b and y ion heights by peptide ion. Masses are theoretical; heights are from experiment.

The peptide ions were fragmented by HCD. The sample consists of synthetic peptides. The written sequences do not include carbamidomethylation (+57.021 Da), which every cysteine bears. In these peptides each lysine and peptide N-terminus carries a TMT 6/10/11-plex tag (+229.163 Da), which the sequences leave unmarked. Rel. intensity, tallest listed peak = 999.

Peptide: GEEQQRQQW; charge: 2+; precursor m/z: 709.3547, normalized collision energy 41
* 205.097 / 210 = y1
* 287.192 / 250 = b1
* 333.156 / 40 = y2
* 416.234 / 629 = b2
* 479.251 / 350 = b6 2+
* 543.281 / 130 = b7 2+
* 545.277 / 999 = b3
* 607.310 / 120 = b8 2+
* 617.315 / 330 = y4
* 673.335 / 919 = b4
* 745.374 / 100 = y5
* 801.394 / 609 = b5
* 873.433 / 290 = y6
* 957.495 / 90 = b6
* 1002.475 / 270 = y7
* 1085.554 / 40 = b7
* 1131.518 / 60 = y8

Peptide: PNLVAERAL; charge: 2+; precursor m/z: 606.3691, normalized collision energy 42
* 132.102 / 235 = y1
* 203.139 / 147 = y2
* 359.240 / 529 = y3
* 441.266 / 588 = b2
* 488.283 / 88 = y4
* 505.303 / 353 = b7 2+
* 554.350 / 999 = b3
* 559.320 / 176 = y5
* 653.418 / 735 = b4
* 658.388 / 206 = y6
* 724.456 / 441 = b5
* 771.472 / 118 = y7
* 853.498 / 264 = b6
* 885.515 / 118 = y8

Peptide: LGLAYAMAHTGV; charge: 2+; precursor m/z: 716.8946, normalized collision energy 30
* 175.108 / 20 = y2
* 276.155 / 90 = y3
* 343.254 / 150 = b1
* 400.276 / 40 = b2
* 413.214 / 430 = y4
* 484.251 / 110 = y5
* 513.360 / 100 = b3
* 579.321 / 639 = b9 2+
* 584.397 / 200 = b4
* 615.292 / 50 = y6
* 629.844 / 699 = b10 2+
* 658.355 / 310 = b11 2+
* 747.460 / 270 = b5
* 818.497 / 589 = b6
* 949.538 / 480 = b7
* 1020.575 / 999 = b8
* 1090.535 / 30 = y11
* 1157.634 / 40 = b9